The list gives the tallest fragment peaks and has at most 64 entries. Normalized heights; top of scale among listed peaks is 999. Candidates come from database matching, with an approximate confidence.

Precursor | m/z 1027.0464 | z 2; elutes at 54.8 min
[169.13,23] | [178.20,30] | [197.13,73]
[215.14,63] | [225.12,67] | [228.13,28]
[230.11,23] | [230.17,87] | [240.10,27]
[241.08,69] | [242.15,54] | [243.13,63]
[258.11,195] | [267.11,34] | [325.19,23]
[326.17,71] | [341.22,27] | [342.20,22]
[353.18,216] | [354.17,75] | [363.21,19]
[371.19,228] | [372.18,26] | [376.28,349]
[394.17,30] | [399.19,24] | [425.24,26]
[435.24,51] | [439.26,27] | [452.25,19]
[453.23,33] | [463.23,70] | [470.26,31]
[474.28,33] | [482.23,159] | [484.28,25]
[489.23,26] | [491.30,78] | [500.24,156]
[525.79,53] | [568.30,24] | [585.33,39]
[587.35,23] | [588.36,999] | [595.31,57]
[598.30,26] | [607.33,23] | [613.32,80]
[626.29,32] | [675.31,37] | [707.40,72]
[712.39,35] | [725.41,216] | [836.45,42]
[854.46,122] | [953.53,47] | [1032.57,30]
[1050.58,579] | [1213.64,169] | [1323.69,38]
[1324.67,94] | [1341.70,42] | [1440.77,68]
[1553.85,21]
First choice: ELQELVQYPVEHPDK[+229.1629] (prob. 99%)
Elemental formula: C90[13C]4H146N21[15N]O29
Calculated monoisotopic mass: 2052.0731 Da
Explained intensity: 91%
Backbone bonds with an ion: 13 of 14
From protein: Transitional endoplasmic reticulum ATPase (Vcp, Q01853)
Species: Mus musculus
Measured neutral mass: 2052.078 Da
Order not fixed by the main ion series: E1-L2
Explained peaks:
169.13	internal PV-CO
197.13	internal PV
215.14	a(2)
225.12	b(2)-H2O
228.13	internal VQ
230.11	internal QE-CO
230.17	intact tag
240.10	internal QE-H2O
242.15	internal LQ
243.13	b(2)
258.11	internal QE
267.11	internal EH
326.17	internal PVE
341.22	internal LVQ
342.20	internal ELV
353.18	b(3)-H2O
354.17	b(3)-NH3
371.19	b(3)
376.28	y(1)
463.23	internal PVEH
470.26	internal QELV
474.28	y(2)-NH3
482.23	b(4)-H2O
484.28	internal LQEL
489.23	internal YPVE
491.30	y(2)
500.24	b(4)
525.79	y(7)++
585.33	a(5)
588.36	y(3)
595.31	b(5)-H2O
607.33	y(8)++
613.32	b(5)
675.31	internal PVEHPD
707.40	y(4)-H2O
712.39	b(6)
725.41	y(4)
836.45	y(5)-H2O
854.46	y(5)
953.53	y(6)
1032.57	y(7)-H2O
1050.58	y(7)
1213.64	y(8)
1323.69	y(9)-H2O
1324.67	y(9)-NH3
1341.70	y(9)
1440.77	y(10)
1553.85	y(11)

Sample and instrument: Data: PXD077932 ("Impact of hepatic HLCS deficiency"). The sample was obtained from Mus musculus. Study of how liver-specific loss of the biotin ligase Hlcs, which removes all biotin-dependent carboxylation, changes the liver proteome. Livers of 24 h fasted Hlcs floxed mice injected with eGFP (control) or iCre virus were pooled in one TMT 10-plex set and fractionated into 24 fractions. The sample: run type: fraction series; material: liver; genotype: Hlcs floxed; time: 24 h fasted; tmt mix: eGFP-injected control and iCre-injected Hlcs liver knockout; fraction: 23. enzyme=trypsin. Precursors were fragmented using HCD; instrument: Orbitrap Fusion Lumos.